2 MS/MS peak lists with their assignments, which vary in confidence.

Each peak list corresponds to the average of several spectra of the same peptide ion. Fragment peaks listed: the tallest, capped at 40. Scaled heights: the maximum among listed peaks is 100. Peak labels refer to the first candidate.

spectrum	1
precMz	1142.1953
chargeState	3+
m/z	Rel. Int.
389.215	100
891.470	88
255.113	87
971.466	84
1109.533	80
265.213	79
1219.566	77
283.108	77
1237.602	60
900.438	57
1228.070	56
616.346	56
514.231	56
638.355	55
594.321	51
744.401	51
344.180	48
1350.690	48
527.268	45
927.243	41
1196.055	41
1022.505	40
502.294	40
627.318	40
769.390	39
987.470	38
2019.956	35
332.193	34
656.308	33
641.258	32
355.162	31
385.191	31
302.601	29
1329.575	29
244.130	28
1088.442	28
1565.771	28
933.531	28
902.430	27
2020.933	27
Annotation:
- y4, 389.215
- y8, 891.470
- b10, 971.466
- y10, 1109.533
- y11-H2O, 1219.566
- y11, 1237.602
- b9, 900.438
- y6, 616.346
- int. PMGVE, 514.231
- y7, 744.401
- y12, 1350.690
- b6, 527.268
- y9, 1022.505
- y5, 502.294
- int. PMGVEI, 627.318
- b8, 769.390
- y3, 332.193
- b7, 656.308
- int. PPGMEE, 641.258
- int. PMGV, 385.191
- y14, 1565.771
Peptide call: AAPMGVEIMAPPGMEEM[Oxidation]TSQLQSMFQNLGGQK
Match confidence: low, 50%
Close rivals: AAPMGVEIMAPPGM[Oxidation]EEMTSQLQSMFQNLGGQK (low, 40%); AAPMGVEIM[Oxidation]APPGMEEMTSQLQSMFQNLGGQK (very low, 10%)
The peaks do not settle the modification site.

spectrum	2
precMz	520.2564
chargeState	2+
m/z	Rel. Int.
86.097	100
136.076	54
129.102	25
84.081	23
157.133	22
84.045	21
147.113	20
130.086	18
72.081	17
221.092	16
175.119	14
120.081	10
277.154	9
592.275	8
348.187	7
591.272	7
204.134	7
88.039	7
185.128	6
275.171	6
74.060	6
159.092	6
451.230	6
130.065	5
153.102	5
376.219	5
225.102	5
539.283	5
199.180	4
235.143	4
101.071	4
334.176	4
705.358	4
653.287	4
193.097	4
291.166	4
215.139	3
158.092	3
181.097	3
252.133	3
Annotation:
- immonium L/I, 86.097
- a2, 157.133
- immonium E-H2O, 84.045
- y1, 175.119
- immonium F, 120.081
- immonium D, 88.039
- b2, 185.128
- immonium T, 74.060
- y3, 451.230
- y5, 653.287
- y1-NH3, 158.092
Peptide call: ALTTSDFER
Match confidence: very high, 99%

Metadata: Species sampled: Escherichia coli. Tandem mass spectra were obtained by HCD.